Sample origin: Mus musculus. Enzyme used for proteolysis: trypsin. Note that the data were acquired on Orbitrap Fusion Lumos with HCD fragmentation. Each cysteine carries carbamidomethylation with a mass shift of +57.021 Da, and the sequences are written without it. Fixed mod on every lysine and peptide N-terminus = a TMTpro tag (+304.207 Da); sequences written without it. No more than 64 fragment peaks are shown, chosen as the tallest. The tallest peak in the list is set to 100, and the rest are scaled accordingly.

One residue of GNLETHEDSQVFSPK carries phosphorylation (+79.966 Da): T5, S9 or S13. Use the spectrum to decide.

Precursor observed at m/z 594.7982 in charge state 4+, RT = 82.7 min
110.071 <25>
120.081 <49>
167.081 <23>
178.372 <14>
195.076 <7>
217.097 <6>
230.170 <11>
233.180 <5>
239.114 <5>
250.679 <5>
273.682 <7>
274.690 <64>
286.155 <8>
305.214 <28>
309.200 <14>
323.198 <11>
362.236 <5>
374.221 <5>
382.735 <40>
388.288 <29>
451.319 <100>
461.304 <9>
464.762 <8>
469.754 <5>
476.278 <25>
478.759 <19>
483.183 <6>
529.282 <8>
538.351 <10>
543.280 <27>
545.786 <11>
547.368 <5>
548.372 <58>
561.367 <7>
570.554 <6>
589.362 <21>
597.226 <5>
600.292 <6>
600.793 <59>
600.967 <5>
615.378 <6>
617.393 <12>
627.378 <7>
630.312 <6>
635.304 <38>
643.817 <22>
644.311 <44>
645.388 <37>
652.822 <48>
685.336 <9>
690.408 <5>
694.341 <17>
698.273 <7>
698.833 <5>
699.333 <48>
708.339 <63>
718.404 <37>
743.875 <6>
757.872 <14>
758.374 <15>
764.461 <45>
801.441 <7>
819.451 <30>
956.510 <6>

It is on S13, making the peptide GNLETHEDSQVFS[Phospho]PK. Checked against b9^2+ at 644.311, b10^2+ at 708.339 and b11^2+ at 757.872: S13 fits, no fit for S9. Judged by b8^2+ at 600.793, b9^2+ at 644.311 and b10^2+ at 708.339, the fit is to S13 and not to T5.

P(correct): 99%
Assignments: Imm-H (110.071) | Imm-F (120.081) | int TH (239.114) | y2^2+ (274.690) | whole tag (305.214) | y3-H3PO4^2+ (309.200) | b1 (362.236) | y4-H3PO4^2+ (382.735) | y1 (451.319) | b6-H2O^2+ (469.754) | b2 (476.278) | b6^2+ (478.759) | int THED (483.183) | b7^2+ (543.280) | y2 (548.372) | a3 (561.367) | b3 (589.362) | b8^2+ (600.793) | y3-H3PO4 (617.393) | b9-H2O^2+ (635.304) | b9^2+ (644.311) | a4 (690.408) | b10-H2O^2+ (699.333) | b10^2+ (708.339) | b4 (718.404) | b11^2+ (757.872) | b11^2+ 13C (758.374) | y4-H3PO4 (764.461) | b5-H2O (801.441) | b5 (819.451) | b6 (956.510)